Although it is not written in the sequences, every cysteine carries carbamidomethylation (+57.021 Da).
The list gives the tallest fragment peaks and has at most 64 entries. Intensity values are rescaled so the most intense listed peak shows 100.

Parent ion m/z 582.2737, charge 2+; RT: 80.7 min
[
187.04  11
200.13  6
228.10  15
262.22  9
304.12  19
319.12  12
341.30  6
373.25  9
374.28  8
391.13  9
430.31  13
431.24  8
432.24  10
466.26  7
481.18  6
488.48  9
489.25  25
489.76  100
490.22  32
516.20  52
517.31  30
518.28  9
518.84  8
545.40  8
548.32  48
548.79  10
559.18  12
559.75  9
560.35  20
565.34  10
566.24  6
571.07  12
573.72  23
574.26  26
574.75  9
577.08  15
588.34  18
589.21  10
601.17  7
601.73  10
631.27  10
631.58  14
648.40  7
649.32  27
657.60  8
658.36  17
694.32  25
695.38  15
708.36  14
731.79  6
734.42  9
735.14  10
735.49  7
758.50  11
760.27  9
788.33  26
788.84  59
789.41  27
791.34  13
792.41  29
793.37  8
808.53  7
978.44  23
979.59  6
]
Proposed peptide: SVWGFAPDER (prob. 99%)
PTMs: none
Chemical formula: C53H74N14O16
Calculated mass: 1162.5407 Da
Error: -6.8 ppm
Explained intensity: 18%
Measured neutral mass: 1162.533 Da
Stretches of unproven order: S1-V2, P7-D8, E9-R10
Peak identities: 187.04 b2, 304.12 y2, 373.25 b3, 430.31 b4, 489.25 y8²⁺, 516.20 y4, 559.18 b5-H2O, 577.08 b5, 648.40 b6, 734.42 y6, 791.34 y7

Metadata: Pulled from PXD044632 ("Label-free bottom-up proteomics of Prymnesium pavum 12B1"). Sample from Prymnesium parvum. The sample: strain: 12B1; material: lyophilized cell pellet; extract: tryptic peptides (urea/SDS lysate). Proteins were cut into peptides with trypsin. Mass spectrometer Orbitrap Fusion, fragmentation CID. Fragment tolerance: 0.5 m/z.